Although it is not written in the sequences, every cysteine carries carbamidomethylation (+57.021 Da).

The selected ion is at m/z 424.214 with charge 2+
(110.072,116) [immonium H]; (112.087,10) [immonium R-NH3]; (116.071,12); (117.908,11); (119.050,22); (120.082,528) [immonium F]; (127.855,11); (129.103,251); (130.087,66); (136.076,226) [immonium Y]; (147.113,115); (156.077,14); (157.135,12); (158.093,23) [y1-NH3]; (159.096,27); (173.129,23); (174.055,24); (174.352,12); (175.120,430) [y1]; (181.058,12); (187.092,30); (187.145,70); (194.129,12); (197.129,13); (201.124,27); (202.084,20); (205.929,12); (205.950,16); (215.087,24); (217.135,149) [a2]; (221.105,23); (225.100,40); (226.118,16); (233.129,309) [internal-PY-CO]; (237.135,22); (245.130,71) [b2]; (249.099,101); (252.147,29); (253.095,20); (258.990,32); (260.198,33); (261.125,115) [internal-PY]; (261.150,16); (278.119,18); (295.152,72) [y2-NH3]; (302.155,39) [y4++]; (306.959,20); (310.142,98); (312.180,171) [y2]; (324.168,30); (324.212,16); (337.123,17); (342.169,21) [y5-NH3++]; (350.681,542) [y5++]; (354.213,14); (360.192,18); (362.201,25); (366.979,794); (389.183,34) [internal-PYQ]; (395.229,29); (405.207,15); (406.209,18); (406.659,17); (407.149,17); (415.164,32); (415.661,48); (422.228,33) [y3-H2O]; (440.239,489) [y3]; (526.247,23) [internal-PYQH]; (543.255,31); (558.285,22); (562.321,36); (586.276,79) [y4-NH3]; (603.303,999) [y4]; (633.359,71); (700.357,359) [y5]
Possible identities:
- FPYQHR	confident
PTMs: none; Chemical formula: C40H54N12O9; Theoretical neutral mass: 846.4137 Da; From protein: THO complex subunit 2 (THOC2, Q8NI27); Residues: 515-520; Taxon: Homo sapiens; Measured neutral mass: 846.413 Da; Stretches of unproven order: none

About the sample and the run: Organism: Homo sapiens. Fragmentation = HCD.